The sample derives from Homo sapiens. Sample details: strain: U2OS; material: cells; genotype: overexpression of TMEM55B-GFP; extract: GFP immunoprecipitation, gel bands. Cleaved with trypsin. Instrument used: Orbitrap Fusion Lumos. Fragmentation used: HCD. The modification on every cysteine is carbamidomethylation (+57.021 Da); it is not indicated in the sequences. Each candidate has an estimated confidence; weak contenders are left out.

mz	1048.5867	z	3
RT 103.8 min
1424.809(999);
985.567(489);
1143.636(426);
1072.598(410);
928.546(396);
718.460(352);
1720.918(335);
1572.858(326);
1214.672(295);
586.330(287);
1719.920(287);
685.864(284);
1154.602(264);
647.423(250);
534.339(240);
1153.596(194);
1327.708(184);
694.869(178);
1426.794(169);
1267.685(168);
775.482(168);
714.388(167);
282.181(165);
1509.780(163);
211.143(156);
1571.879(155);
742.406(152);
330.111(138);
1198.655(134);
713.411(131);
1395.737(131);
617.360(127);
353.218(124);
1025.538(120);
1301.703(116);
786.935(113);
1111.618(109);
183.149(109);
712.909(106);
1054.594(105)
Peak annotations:
  617.360 y6
  928.546 y9
  985.567 y10
  1072.598 y11
  1143.636 y12
  1214.672 y13
  1424.809 y15
  712.909 y15 2+
  1571.879 y16
  534.339 b5
  647.423 b6
  718.460 b7
  775.482 b8
  1301.703 b12
  694.869 b13 2+
  1572.858 b15
  786.935 b15 2+
  1719.920 b16
  713.411 y7-NH3
  1054.594 y11-H2O
  685.864 b13-H2O 2+
  742.406 b14-H2O 2+
  183.149 int PL-CO
  211.143 int PL
  282.181 int PLA
  353.218 int PLAA
  1720.918 b16 isotope
Candidate sequences: {"HLVALLAGPWDQSLAFPLAASGPTLAGQTLK": "highly likely, 90%"}
Molecular formula: C146H231N37O40
Precursor error: +6.5 ppm
Protein: Protein mono-ADP-ribosyltransferase PARP10 (PARP10, Q53GL7)
Position in protein: 784-814
Taxon: Homo sapiens
Stretches of unproven order: H1-L5, P9-Q12, L14-A15, P17-L18, P23-L25, A26-K31